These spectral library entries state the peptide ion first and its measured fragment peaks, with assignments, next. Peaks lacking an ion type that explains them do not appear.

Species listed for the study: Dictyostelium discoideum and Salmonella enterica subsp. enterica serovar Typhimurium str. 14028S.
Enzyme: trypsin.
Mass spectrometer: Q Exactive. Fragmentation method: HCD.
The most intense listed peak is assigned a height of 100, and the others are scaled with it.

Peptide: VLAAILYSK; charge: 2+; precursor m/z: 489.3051
129.102 19 y_1-H2O
130.086 10 y_1-NH3
136.076 13 immonium Y
147.113 16 y_1
157.133 6 internal-LA-CO
185.128 9 internal-LA
185.164 100 a_2
213.159 50 b_2
234.144 18 y_2
256.164 29 internal-LAA
284.196 8 b_3
298.212 3 internal-AIL
369.248 19 internal-LAAI
397.206 33 y_3
510.291 22 y_4
623.376 10 y_5
694.412 19 y_6
765.447 56 y_7
878.534 11 y_8
How sure: 99%